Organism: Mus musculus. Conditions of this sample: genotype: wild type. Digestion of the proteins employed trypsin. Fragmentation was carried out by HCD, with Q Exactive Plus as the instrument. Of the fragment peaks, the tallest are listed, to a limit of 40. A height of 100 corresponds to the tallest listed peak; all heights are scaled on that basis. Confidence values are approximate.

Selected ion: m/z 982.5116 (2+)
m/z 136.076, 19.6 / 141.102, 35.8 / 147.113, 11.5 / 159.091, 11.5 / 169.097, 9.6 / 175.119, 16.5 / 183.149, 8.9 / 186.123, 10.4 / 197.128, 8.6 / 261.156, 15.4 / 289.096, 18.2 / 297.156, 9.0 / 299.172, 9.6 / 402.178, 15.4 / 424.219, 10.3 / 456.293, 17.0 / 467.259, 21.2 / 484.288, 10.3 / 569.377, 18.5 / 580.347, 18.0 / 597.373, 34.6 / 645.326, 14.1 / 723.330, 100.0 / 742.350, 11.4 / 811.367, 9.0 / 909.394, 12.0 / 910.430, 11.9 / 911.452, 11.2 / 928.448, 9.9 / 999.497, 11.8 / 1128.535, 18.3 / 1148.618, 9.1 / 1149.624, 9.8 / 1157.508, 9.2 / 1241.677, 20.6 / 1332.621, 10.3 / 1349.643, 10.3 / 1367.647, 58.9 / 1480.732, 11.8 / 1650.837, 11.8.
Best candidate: (+57.02)-KQGLLPLTFADPSDYNK
ID confidence: likely, 65%
Alternatives: K(+57.02)QGLLPLTFADPSDYNK, unlikely, 20%
The site of the modification is ambiguous.
Organism: Mus musculus; Precursor neutral mass: 1963.009 Da
Assignments under the best match:
- 147.11: y1
- 261.16: y2
- 424.22: y3
- 723.33: y6
- 909.39: y8
- 1157.51: y10
- 1367.65: y12
- 1480.73: y13
- 1650.84: y15
- 186.12: b1
- 484.29: b4
- 597.37: b5
- 1349.64: y12-H2O
- 297.16: b2-NH3
- 467.26: b4-NH3
- 580.35: b5-NH3
- 456.29: a4
- 569.38: a5
- 299.17: int QGL
- 645.33: int PLTFAD
- 136.08: imm(Y)